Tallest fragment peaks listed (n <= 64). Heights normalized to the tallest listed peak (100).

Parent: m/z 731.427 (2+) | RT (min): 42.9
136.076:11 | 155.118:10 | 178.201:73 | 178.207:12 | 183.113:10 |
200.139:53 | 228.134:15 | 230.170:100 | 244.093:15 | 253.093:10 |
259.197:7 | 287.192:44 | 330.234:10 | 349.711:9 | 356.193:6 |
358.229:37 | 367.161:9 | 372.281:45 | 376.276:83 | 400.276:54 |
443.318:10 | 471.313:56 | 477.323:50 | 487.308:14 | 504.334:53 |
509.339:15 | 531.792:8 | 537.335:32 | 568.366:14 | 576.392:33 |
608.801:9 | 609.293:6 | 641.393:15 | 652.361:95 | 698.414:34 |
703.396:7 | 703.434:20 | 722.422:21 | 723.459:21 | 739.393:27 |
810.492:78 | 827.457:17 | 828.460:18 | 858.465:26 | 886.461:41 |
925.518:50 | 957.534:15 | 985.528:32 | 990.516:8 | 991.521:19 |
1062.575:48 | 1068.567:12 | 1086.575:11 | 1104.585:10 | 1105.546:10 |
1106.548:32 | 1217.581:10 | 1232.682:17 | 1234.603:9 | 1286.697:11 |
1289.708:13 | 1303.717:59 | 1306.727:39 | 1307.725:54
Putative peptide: [+229.1629]-GIHDSFVTK[+229.1629]
P(correct): 99%
Modified residues: a TMT 6/10/11-plex tag on the N-terminus and a TMT 6/10/11-plex tag on K9
Molecular formula: C61[13C]8H110N14[15N]2O18
Monoisotopic mass: 1460.8393 Da
Explained intensity: 53%
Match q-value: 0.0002
From protein: Succinate-semialdehyde dehydrogenase, mitochondrial (Aldh5a1, Q8BWF0)
Residues: 339-347
Protein's organism: Mus musculus
Neutral mass: 1460.839 Da
Order not fixed by the main ion series: none
Marked peaks:
136.076:11 (unassigned) | 155.118:10 (unassigned) | 178.201:73 (unassigned) | 178.207:12 (unassigned) | 183.113:10 (unassigned) |
200.139:53 (unassigned) | 228.134:15 (unassigned) | 230.170:100 (tag ion) | 244.093:15 (unassigned) | 253.093:10 (internal HD) |
259.197:7 (a1) | 287.192:44 (b1) | 330.234:10 (unassigned) | 349.711:9 (unassigned) | 356.193:6 (unassigned) |
358.229:37 (unassigned) | 367.161:9 (unassigned) | 372.281:45 (a2) | 376.276:83 (y1) | 400.276:54 (b2) |
443.318:10 (unassigned) | 471.313:56 (unassigned) | 477.323:50 (y2) | 487.308:14 (unassigned) | 504.334:53 (unassigned) |
509.339:15 (a3) | 531.792:8 (y7++) | 537.335:32 (b3) | 568.366:14 (unassigned) | 576.392:33 (y3) |
608.801:9 (unassigned) | 609.293:6 (unassigned) | 641.393:15 (unassigned) | 652.361:95 (b4) | 698.414:34 (unassigned) |
703.396:7 (unassigned) | 703.434:20 (unassigned) | 722.422:21 (prec-H2O++) | 723.459:21 (y4) | 739.393:27 (b5) |
810.492:78 (y5) | 827.457:17 (unassigned) | 828.460:18 (unassigned) | 858.465:26 (a6) | 886.461:41 (b6) |
925.518:50 (y6) | 957.534:15 (a7) | 985.528:32 (b7) | 990.516:8 (unassigned) | 991.521:19 (unassigned) |
1062.575:48 (y7) | 1068.567:12 (b8-H2O) | 1086.575:11 (b8) | 1104.585:10 (unassigned) | 1105.546:10 (unassigned) |
1106.548:32 (unassigned) | 1217.581:10 (unassigned) | 1232.682:17 (unassigned) | 1234.603:9 (unassigned) | 1286.697:11 (unassigned) |
1289.708:13 (unassigned) | 1303.717:59 (unassigned) | 1306.727:39 (unassigned) | 1307.725:54 (unassigned)

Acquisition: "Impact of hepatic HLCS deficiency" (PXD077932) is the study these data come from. Sample origin: Mus musculus. Sample details: run type: fraction series; material: liver; genotype: Hlcs floxed; time: 24 h fasted; tmt mix: eGFP-injected control and iCre-injected Hlcs liver knockout; fraction: 7. The protein sample was treated with trypsin for digestion. The instrument was Orbitrap Fusion Lumos, and the fragmentation method was HCD.